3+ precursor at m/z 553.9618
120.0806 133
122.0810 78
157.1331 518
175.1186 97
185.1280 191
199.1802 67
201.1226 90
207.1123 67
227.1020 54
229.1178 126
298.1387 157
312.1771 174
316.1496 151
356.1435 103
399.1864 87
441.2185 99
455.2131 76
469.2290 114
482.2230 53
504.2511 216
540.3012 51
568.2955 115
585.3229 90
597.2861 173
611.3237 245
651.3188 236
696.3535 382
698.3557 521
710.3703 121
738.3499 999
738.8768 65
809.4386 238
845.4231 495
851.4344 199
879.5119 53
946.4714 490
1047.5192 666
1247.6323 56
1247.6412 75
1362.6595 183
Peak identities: 120.0806 imm F; 157.1331 a2; 175.1186 y1; 185.1280 b2; 201.1226 int(SL); 229.1178 int(ID); 298.1387 int(IDS-H2O); 312.1771 y2; 316.1496 int(IDS); 441.2185 y3; 611.3237 y5; 698.3557 y6; 845.4231 y7; 946.4714 y8; 1047.5192 y9; 1247.6412 y11; 1362.6595 y12
Best match: AIIDSLTTFSGIEHR [99%]
Chemical formula: C73H118N20O24
Theoretical neutral mass: 1658.8628 Da
Mass error: +0.5 ppm
Share of listed intensity explained: 54%
Bonds covered: 11 of 14
Neutral mass: 1658.864 Da
Residues whose order the peaks leave open: A1-I2, S5-L6, G11-I12

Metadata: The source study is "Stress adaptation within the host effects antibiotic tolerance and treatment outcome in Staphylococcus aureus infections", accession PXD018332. The origin of the sample is Staphylococcus aureus. The study asks how host-mediated stress (acidic pH, neutrophils, murine abscesses) and antibiotic treatment promote antibiotic-tolerant persisters in Staphylococcus aureus. Proteomics of insoluble protein fractions was used to link protein aggregation with dormancy and regrowth. Sample details: extract: insoluble protein fraction, trypsin digest. Enzymatic digestion was performed using trypsin. Analysis was carried out on Q Exactive.